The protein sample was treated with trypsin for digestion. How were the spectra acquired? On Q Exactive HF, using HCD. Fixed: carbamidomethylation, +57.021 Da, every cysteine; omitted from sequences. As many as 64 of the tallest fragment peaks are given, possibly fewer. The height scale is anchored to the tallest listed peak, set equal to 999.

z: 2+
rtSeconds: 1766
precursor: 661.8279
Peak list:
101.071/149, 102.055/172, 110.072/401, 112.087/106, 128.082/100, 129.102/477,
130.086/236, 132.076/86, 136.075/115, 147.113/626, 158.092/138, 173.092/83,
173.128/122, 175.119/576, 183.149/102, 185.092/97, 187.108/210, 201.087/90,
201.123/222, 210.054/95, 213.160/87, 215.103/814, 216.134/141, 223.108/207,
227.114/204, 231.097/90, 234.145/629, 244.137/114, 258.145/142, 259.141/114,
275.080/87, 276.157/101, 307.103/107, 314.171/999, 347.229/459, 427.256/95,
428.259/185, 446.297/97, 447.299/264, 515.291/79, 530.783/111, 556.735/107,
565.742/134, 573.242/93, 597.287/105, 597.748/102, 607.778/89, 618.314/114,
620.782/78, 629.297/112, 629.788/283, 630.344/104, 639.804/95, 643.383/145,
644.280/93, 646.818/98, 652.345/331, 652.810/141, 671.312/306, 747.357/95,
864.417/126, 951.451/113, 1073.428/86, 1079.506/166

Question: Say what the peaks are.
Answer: immonium Q at 101.071 | immonium R-NH3 at 112.087 | y1-NH3 at 158.092 | y1 at 175.119 | b2-NH3 at 227.114 | b2 at 244.137 | y2-NH3 at 259.141 | y11^2+ at 618.314 | y5 at 652.345 | prec-H2O^2+ at 652.810 | b7 at 671.312 | y7 at 864.417 | y8 at 951.451 | y10 at 1079.506

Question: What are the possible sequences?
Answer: SRGASPDFTQTR (firm, 99%)

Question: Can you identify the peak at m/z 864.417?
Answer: Peak at m/z 864.417, assigned y7: the last 7 residues (PDFTQTR), charge 1+.

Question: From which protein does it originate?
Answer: DUF1525 domain-containing protein (d1054.10, Q18943, Caenorhabditis elegans), residues 107 to 118.

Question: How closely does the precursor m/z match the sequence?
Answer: Theoretical m/z 661.8260; mass error +2.8 ppm.

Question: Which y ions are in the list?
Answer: y1, y5, y7, y8, y10 and y11.